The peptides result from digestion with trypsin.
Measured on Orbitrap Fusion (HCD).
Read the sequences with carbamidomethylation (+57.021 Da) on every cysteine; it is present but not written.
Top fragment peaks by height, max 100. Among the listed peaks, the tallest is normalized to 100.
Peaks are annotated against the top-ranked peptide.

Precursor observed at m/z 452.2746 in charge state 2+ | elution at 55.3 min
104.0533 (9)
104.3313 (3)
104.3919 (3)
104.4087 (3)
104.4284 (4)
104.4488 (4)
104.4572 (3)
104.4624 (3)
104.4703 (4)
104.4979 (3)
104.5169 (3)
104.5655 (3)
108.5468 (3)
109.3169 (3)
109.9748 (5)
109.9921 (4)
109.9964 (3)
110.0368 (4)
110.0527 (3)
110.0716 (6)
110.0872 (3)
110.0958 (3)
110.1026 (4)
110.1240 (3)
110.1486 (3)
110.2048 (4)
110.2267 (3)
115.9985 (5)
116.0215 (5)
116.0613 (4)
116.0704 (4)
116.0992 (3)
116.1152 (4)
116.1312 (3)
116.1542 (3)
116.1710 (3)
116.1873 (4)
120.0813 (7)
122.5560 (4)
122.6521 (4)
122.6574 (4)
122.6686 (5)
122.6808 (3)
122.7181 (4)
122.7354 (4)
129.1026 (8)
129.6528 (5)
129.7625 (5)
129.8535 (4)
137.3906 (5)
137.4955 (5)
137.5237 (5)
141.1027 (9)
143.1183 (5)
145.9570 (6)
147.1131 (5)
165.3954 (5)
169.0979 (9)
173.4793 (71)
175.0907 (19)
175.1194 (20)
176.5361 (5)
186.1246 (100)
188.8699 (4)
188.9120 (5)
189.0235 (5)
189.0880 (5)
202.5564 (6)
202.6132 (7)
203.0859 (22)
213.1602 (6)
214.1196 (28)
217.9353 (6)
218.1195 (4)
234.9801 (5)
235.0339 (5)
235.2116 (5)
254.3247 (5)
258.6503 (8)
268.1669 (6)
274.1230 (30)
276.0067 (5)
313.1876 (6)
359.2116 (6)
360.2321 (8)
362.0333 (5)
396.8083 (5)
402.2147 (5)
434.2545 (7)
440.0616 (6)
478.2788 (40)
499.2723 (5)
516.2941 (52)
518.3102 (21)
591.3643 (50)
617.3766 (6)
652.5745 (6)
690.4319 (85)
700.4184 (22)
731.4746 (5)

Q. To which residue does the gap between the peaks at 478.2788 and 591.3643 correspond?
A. The spacing comes out at 113.0855. That corresponds to leucine or isoleucine (L/I), residue mass 113.0841.

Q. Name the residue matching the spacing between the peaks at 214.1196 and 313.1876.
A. Spacing 99.0680 -> valine (V), residue mass 99.0684.

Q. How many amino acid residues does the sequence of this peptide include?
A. 8 amino acid residues.

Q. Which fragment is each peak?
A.
F immonium: 120.0813
y1: 175.1194
a2: 186.1246
b2: 214.1196
b3: 313.1876
VLF internal: 360.2321
y4: 478.2788
y5: 591.3643
y6: 690.4319

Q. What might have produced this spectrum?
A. NVVLFVGR (probable)

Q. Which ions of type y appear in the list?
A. y1, y4, y5 and y6.